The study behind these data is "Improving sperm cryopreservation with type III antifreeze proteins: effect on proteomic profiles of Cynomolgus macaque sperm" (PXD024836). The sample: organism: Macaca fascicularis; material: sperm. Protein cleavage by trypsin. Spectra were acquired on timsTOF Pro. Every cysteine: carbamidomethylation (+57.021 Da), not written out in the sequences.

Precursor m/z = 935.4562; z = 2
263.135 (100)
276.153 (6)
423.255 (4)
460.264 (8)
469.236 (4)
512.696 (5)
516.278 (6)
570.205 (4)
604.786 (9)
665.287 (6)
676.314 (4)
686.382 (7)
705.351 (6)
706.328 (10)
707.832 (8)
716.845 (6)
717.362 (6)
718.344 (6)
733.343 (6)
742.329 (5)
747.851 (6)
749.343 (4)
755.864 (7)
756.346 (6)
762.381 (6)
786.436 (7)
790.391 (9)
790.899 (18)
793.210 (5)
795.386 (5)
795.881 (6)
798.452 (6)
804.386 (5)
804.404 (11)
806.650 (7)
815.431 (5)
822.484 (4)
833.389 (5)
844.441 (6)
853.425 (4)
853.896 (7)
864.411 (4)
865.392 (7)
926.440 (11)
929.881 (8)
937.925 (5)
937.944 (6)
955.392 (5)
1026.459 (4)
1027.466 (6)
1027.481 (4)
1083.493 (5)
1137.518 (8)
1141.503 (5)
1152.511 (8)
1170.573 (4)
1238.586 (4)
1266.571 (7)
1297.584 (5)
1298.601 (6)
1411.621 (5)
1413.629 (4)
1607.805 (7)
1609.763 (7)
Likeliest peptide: KPCGLGSYYGTIGGPVPF (prob. 0.65)
Assignments: 263.135 = y2; 516.278 = y5; 686.382 = y7; 706.328 = b14(2+); 795.386 = b16-18(2+); 795.881 = b16-17(2+); 804.404 = b16(2+); 844.441 = y9; 926.440 = precursor-18(2+); 1026.459 = b9; 1083.493 = b10; 1170.573 = y11; 1607.805 = b16